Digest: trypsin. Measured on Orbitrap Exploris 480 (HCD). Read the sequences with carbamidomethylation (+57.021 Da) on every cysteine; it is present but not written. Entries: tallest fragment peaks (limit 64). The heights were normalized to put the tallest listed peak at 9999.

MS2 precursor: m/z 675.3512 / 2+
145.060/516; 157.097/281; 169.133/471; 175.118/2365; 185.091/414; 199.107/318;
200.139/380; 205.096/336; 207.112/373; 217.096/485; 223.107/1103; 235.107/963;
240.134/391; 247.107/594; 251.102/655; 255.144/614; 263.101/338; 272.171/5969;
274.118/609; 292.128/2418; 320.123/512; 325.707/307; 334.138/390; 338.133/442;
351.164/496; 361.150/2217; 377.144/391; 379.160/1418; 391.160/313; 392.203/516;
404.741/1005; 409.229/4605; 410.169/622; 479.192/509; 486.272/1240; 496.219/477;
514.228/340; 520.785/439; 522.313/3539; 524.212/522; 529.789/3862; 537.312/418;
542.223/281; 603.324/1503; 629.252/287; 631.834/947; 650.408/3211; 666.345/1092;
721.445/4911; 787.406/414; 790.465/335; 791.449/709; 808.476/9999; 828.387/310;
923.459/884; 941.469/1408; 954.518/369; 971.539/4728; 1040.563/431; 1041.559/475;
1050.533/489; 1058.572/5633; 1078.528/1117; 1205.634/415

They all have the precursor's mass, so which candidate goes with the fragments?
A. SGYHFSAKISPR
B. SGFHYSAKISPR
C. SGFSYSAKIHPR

Candidate C: SGFSYSAKIHPR.

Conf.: very strong
Peak identities: 808.476 -> y7+, 272.171 -> y2+, 1058.572 -> y9+, 721.445 -> y6+, 971.539 -> y8+, 409.229 -> y3+, 529.789 -> y9++, 522.313 -> y4+, 650.408 -> y5+, 292.128 -> b3+, 175.118 -> y1+, 361.150 -> b4-H2O+, 603.324 -> y10++, 379.160 -> b4+, 941.469 -> b9+, 486.272 -> y8++, 1078.528 -> b10+, 223.107 -> int SY-CO, 666.345 -> parent-H2O++, 404.741 -> y7++, 235.107 -> int FS, 631.834 -> y11++, 923.459 -> b9-H2O+, 791.449 -> y7-NH3+, 251.102 -> int SY, 255.144 -> y2-NH3+, 274.118 -> b3-H2O+, 524.212 -> b5-H2O+, 392.203 -> y3-NH3+, 145.060 -> b2+, 320.123 -> int SYS-H2O, 351.164 -> a4+, 1050.533 -> a10+, 217.096 -> int FS-H2O, 1041.559 -> y9-H2O+ 13C, 338.133 -> int SYS, 520.785 -> y9-H2O++, 1040.563 -> y9-H2O+, 1205.634 -> y10+, 200.139 -> int AK, 207.112 -> int FS-CO, 954.518 -> y8-NH3+, 514.228 -> a5+, 205.096 -> int GF, 790.465 -> y7-H2O+, 828.387 -> b8+, 629.252 -> b6+, 542.223 -> b5+